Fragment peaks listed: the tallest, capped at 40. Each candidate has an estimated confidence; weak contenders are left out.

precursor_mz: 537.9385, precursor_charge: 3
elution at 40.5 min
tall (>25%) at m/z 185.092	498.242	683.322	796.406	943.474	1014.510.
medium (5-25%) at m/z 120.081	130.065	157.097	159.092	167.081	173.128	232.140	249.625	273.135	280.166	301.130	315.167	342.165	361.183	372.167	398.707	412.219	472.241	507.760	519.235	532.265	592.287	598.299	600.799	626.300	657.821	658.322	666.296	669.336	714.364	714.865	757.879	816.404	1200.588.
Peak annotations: 120.081 [F immonium], 157.097 [a2], 159.092 [W immonium], 167.081 [b2-H2O], 185.092 [b2], 232.140 [y2], 249.625 [y4^2+], 273.135 [NW-CO internal], 280.166 [b3-H2O], 301.130 [NW internal], 315.167 [SIN internal], 342.165 [y6^2+], 361.183 [y3], 372.167 [NWA internal], 398.707 [y7^2+], 412.219 [b4], 472.241 [y8^2+], 498.242 [y4], 507.760 [y9^2+], 519.235 [NWAF internal], 532.265 [p-NH3^3+], 592.287 [y10-NH3^2+], 598.299 [b5], 600.799 [y10^2+], 626.300 [y5], 657.821 [y11^2+], 658.322 [y11^2+ iso1], 666.296 [y6-NH3], 669.336 [b6], 683.322 [y6], 714.364 [y12^2+], 714.865 [y12^2+ iso1], 757.879 [y13^2+], 796.406 [y7], 816.404 [b7], 943.474 [y8], 1014.510 [y9], 1200.588 [y10]
Proposed sequence: PSINWAFLGQHEGR (0.99)
Modified residues: none
Formula: C73H106N22O20
Intensity explained: 98%
Cleavages seen: 12 of 13
Neutral mass: 1610.794 Da
Specificity: one end was not made by the enzyme
Stretches of unproven order: G13-R14

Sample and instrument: Organism: Prevotella intermedia ATCC 25611 = DSM 20706. Conditions of this sample: strain: ATCC 25611. Enzyme used for proteolysis: trypsin. The instrument in this experiment was Orbitrap Fusion Lumos.